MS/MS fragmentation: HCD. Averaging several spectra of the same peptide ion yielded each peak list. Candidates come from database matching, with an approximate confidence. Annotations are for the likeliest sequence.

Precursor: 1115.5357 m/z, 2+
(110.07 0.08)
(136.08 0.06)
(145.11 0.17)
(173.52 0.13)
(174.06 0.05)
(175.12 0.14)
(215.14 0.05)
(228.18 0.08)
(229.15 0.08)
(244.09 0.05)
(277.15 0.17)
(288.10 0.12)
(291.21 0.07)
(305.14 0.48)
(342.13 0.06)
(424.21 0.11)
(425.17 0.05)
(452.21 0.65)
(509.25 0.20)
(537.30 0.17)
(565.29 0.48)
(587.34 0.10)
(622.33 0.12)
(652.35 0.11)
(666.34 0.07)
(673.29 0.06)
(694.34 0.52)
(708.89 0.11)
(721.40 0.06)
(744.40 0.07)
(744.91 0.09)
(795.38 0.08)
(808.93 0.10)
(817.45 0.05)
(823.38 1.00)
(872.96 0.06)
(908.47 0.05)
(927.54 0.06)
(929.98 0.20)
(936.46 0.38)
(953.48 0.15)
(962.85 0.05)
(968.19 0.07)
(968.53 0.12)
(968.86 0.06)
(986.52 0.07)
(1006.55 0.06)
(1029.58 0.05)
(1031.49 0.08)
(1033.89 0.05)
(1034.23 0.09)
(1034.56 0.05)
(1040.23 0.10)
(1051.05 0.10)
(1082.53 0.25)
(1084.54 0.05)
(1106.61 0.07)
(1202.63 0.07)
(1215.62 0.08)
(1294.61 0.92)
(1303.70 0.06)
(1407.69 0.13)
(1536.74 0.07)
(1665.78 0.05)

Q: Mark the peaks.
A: 175.12 (y1) | 509.25 (y4) | 622.33 (y5) | 721.40 (y6) | 953.48 (y8) | 1082.53 (y9) | 1294.61 (y11) | 1407.69 (y12) | 1536.74 (y13) | 1665.78 (y14) | 305.14 (b1) | 452.21 (b2) | 565.29 (b3) | 694.34 (b4) | 823.38 (b5) | 936.46 (b6) | 277.15 (a1) | 424.21 (a2) | 537.30 (a3) | 666.34 (a4) | 795.38 (a5) | 908.47 (a6) | 342.13 (int(PDE)) | 673.29 (int(PDETMV)) | 136.08 (imm. Y) | 145.11 (cleaved tag)

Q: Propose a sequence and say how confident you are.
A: [iTRAQ4plex]-C[Carbamidomethyl]FIEEIPDETMVIGNYR (prob. 0.98)

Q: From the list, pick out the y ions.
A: y1, y4, y5, y6, y8, y9, y11, y12, y13 and y14.

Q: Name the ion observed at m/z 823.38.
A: The peak at m/z 823.38 is assigned to b5, which represents the first 5 residues (CFIEE), charge 1+.